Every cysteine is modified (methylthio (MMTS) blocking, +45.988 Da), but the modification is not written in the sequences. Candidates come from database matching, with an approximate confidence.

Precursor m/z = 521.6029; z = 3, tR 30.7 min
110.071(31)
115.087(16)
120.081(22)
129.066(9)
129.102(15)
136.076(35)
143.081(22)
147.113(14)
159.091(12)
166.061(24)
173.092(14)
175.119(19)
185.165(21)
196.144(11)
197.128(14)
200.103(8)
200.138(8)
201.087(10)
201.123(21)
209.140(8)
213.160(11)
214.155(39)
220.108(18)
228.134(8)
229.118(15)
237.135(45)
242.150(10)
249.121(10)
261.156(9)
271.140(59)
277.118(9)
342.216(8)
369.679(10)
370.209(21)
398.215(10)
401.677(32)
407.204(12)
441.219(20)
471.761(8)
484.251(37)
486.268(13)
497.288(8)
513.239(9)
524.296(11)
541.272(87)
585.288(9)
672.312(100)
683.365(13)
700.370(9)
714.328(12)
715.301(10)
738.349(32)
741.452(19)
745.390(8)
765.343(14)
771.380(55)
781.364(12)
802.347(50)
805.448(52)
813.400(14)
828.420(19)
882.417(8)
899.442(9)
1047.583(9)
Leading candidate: YTNHPPAVWVHNK
Probability: 0.90
Competing matches: none
Molecular formula: C73H103N21O18 | Bonds covered: 8 of 12 | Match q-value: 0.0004 | Species: Rattus norvegicus | Measured neutral mass: 1561.787 Da | Order taken from the database: T2-H4, P5-A7
Peak assignments:
110.071(31) imm. H
115.087(16) none
120.081(22) none
129.066(9) none
129.102(15) y1-H2O
136.076(35) imm. Y
143.081(22) none
147.113(14) y1
159.091(12) imm. W
166.061(24) none
173.092(14) none
175.119(19) none
185.165(21) none
196.144(11) none
197.128(14) none
200.103(8) none
200.138(8) none
201.087(10) none
201.123(21) none
209.140(8) none
213.160(11) none
214.155(39) none
220.108(18) none
228.134(8) none
229.118(15) none
237.135(45) none
242.150(10) none
249.121(10) none
261.156(9) y2
271.140(59) none
277.118(9) none
342.216(8) none
369.679(10) none
370.209(21) none
398.215(10) y3
401.677(32) none
407.204(12) none
441.219(20) none
471.761(8) none
484.251(37) none
486.268(13) none
497.288(8) y4
513.239(9) none
524.296(11) y9²⁺
541.272(87) none
585.288(9) none
672.312(100) none
683.365(13) y5
700.370(9) y12²⁺
714.328(12) none
715.301(10) none
738.349(32) none
741.452(19) none
745.390(8) none
765.343(14) none
771.380(55) none
781.364(12) b7
802.347(50) none
805.448(52) none
813.400(14) none
828.420(19) none
882.417(8) none
899.442(9) none
1047.583(9) y9

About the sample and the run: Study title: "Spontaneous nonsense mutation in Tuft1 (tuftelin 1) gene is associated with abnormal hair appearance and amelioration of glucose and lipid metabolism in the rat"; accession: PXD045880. Sample organism: Rattus norvegicus. Proteolysis: trypsin. MS/MS on Orbitrap Exploris 480, fragmentation by HCD.